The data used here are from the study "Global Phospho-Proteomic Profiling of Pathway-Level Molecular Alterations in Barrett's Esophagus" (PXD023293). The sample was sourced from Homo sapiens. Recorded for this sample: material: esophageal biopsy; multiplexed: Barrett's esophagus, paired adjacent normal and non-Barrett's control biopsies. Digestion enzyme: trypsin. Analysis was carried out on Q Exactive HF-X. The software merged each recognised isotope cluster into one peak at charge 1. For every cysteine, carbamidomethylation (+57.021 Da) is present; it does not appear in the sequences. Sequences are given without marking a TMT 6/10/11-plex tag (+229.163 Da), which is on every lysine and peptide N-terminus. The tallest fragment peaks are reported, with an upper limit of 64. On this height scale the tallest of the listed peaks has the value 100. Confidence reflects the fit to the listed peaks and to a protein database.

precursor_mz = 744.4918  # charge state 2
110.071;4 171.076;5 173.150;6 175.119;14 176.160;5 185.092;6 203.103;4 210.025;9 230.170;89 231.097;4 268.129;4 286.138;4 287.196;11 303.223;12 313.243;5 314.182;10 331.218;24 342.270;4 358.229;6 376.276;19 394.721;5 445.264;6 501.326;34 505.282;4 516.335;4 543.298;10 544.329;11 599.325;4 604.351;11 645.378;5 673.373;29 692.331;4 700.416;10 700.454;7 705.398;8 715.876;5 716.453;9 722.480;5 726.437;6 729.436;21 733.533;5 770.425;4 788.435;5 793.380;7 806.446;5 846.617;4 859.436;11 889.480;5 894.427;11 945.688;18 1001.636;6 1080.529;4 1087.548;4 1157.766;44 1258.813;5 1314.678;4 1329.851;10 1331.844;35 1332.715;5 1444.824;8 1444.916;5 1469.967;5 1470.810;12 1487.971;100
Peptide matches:
1) TPDVLKK [near certain, 98%]
PTMs: only the fixed ones
Formula: C60[13C]12H125N12[15N]3O17
Calculated monoisotopic mass: 1486.9691 Da
Precursor error: -0.1 ppm
From protein: Stress-induced-phosphoprotein 1 (STIP1, P31948)
Observed mass: 1486.969 Da
Residues whose order the peaks leave open: P2-D3
Peak assignments:
230.170 → tag ion
303.223 → a1
331.218 → b1
376.276 → y1
543.298 → b3
733.533 → y2
846.617 → y3
945.688 → y4
1157.766 → y6
1487.971 → p